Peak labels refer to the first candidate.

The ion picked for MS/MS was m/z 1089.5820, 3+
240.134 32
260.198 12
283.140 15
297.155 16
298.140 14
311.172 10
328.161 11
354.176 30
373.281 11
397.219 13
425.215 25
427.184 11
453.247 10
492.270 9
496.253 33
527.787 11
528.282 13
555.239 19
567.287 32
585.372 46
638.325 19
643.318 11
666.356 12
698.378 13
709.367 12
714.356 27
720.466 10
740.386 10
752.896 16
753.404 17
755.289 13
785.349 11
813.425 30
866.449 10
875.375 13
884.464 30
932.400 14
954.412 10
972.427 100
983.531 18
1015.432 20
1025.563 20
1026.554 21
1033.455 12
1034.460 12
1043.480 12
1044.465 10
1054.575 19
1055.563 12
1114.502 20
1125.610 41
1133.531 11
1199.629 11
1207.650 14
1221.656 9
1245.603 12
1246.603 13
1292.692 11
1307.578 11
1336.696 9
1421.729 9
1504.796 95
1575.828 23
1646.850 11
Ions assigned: y2 = 260.20, y3 = 373.28, y6 = 720.47, y10 = 1207.65, y11 = 1336.70, y13 = 1504.80, y13^2 = 752.90, y14 = 1575.83, y15 = 1646.85, b7 = 643.32, b8 = 714.36, b9 = 813.43, b10 = 884.46, b11 = 983.53, b12 = 1054.58, b13 = 1125.61, b17 = 1421.73, b10-H2O = 866.45, internal-AAP = 240.13, internal-PGAG = 283.14, internal-AAPG = 297.16, internal-PAE = 298.14, internal-AAAP = 311.17, internal-PGAGA = 354.18, internal-PGAGAA = 425.22, internal-PAEE = 427.18, internal-PAEEQ = 555.24, y13^2 isotope = 753.40
Best candidate: WGVSAAAAVAVAAAPGAGAAAAPAEEQTEFTVILK (0.90)
PTMs: none
Elemental formula: C147H232N38O46
Calculated mass: 3265.6983 Da
Explained intensity: 48%
Bonds covered: 16 of 34
Neutral mass: 3265.724 Da
Order taken from the database: W1-A7, A14-A17, G18-A20, P23-A24, E26-E29, F30-V32, L34-K35

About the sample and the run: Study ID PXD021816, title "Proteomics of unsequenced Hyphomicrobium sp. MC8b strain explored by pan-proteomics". The sample was taken from Hyphomicrobium sp. MC8b. Conditions of this sample: strain: MC8b; material: cells; medium: mineral minimal medium; time: exponential phase; genome: PRJEB40967. Proteins were cut into peptides with trypsin. What were the spectra measured on? Q Exactive HF.